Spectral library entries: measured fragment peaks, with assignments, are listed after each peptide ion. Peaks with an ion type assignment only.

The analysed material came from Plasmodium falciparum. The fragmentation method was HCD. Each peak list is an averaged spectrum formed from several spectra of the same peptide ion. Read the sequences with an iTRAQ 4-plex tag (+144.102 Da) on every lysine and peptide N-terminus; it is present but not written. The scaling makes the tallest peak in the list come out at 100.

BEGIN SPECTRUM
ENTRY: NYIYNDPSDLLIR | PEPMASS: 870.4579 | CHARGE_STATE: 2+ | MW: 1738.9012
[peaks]
813.484,100.0 <y7>
514.372,41.6 <y4>
422.216,29.5 <b2>
535.301,26.7 <b3>
259.153,19.9 <b1>
136.076,14.8 <imm. Y>
507.306,14.7 <a3>
145.109,14.0 <cleaved tag>
175.119,13.1 <y1>
394.222,9.2 <a2>
1205.618,8.9 <y10>
927.434,8.3 <b6>
300.120,7.2 <DPS internal>
1042.557,5.7 <y9>
698.364,4.9 <b4>
795.473,4.5 <y7-H2O>
812.407,4.3 <b5>
526.288,4.2 <PSDLL internal>
231.158,4.0 <a1>
796.465,4.0 <y7-NH3>
201.124,3.6 <DL-CO internal>
401.287,3.6 <y3>
413.204,3.6 <PSDL internal>
282.109,3.5 <DPS-H2O internal>
1318.705,3.4 <y11>
158.093,2.6 <y1-NH3>
629.398,2.6 <y5>
928.520,2.5 <y8>
639.373,2.5 <PSDLLI internal>
670.369,2.3 <a4>
227.176,2.2 <LL internal>
271.177,2.1 <y2-NH3>
213.087,2.1 <DP internal>
288.203,2.1 <y2>
185.092,1.9 <PS internal>
229.118,1.9 <DL internal>
199.181,1.6 <LL-CO internal>
230.078,1.4 <ND internal>
END SPECTRUM
Confidence: 0.99